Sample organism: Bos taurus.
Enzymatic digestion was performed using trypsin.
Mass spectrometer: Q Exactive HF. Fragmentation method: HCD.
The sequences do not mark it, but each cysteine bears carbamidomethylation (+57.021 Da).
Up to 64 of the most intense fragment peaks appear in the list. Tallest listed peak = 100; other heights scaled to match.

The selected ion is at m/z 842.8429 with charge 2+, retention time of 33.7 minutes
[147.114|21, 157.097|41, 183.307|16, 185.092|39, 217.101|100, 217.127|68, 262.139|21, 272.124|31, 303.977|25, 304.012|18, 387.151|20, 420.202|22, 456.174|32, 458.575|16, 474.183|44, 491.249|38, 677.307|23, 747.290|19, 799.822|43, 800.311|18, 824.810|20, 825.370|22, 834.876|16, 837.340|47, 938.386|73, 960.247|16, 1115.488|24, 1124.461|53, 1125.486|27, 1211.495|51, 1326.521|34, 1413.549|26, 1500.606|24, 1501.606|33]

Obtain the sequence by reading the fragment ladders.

Precursor (2+) at m/z 842.8429: neutral mass 1683.671 Da.

y-ion series, C-terminus onward, starting at 19.018 (water plus a proton):
y1 147.114: +128.096 = K
y2 262.139: +115.025 = D
y4 420.202: +158.063 = maybe A + S, or G + T; order not shown
y5 491.249: +71.047 = A
y7 677.307: +186.058 = maybe A + D, or E + G; order not shown
y8 837.340: +160.033 = C(+57.02)
y9 938.386: +101.046 = T
y10 1124.461: +186.075 = W
y11 1211.495: +87.034 = S
y12 1326.521: +115.026 = D
y13 1413.549: +87.028 = S
Subtract the last y ion from the whole peptide (MH+): 271.13 = maybe D + R; order not shown

b series, read from the N-terminus, beginning at a proton (1.007):
b2 185.092: +184.085 = maybe P + S; order not shown
b3 272.124: +87.032 = S
b5 474.183: +202.059 = maybe A + M, or D + S; order not shown
b7 747.290: +273.107 = maybe C(+57.02) + L/I, or S + W; order not shown

Together the steps give {184.085}SSDSWTC{186.058}A{158.063}DK, with each open stretch written as its mass.

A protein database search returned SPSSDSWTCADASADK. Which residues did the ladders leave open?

184.085 = SP (calculated 184.085)
186.058 = AD (calculated 186.064)
158.063 = SA (calculated 158.069)
The peptide's calculated mass is 1683.668 Da.

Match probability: 99%
Ion assignments:
  147.114 y1
  157.097 a2
  185.092 b2
  262.139 y2
  272.124 b3
  387.151 internal PSSD
  420.202 y4
  456.174 b5-H2O
  474.183 b5
  491.249 y5
  677.307 y7
  747.290 b7
  837.340 y8
  938.386 y9
  1124.461 y10
  1211.495 y11
  1326.521 y12
  1413.549 y13
  1500.606 y14
  1501.606 y14+i